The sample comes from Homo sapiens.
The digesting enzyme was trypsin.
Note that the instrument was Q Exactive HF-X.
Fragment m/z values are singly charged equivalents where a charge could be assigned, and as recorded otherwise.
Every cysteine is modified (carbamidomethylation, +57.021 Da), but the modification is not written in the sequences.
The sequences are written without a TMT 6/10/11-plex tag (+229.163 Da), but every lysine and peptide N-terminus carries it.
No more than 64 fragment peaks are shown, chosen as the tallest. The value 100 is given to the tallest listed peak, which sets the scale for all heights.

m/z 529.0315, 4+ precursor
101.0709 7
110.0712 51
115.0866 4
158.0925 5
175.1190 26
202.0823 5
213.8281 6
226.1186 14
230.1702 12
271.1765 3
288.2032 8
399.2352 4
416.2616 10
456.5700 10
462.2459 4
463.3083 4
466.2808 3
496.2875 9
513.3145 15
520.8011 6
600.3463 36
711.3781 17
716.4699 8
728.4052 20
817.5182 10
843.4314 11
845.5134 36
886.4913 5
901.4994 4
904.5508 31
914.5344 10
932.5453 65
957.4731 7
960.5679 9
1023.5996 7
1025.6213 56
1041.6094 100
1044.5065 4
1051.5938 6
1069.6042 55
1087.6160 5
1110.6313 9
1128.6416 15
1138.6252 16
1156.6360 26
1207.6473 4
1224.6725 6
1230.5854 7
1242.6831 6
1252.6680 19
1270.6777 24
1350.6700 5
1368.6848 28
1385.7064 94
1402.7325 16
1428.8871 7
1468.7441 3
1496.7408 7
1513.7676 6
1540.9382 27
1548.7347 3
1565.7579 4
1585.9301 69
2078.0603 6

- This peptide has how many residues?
  Residues: 14.

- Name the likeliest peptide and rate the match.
  KEESHSNDQSPQIR
Posterior probability: 99%

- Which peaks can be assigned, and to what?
  a5+	1041.6094
b8+	1385.7064
b4+	932.5453
b5+	1069.6042
imm. H	110.0712
b3+	845.5134
y5+	600.3463
a4+	904.5508
b8-NH3+	1368.6848
y1+	175.1190
b6+	1156.6360
b7+	1270.6777
y6+	728.4052
b7-H2O+	1252.6680
y6-NH3+	711.3781
b6-H2O+	1138.6252
a6+	1128.6416
y4+	513.3145
PQ internal	226.1186
intact tag	230.1702
y7+	843.4314
y3+	416.2616
b4-H2O+	914.5344
a3+	817.5182
y4-NH3+	496.2875
b2+	716.4699
y2+	288.2032
imm. Q	101.0709
b9-NH3+	1496.7408
y8+	957.4731
b5-H2O+	1051.5938
a7+	1242.6831
b9+	1513.7676
y1-NH3+	158.0925
SN internal	202.0823
y9+	1044.5065
y3-NH3+	399.2352
y2-NH3+	271.1765

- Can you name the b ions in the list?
  b2, b3, b4, b5, b6, b7, b8 and b9.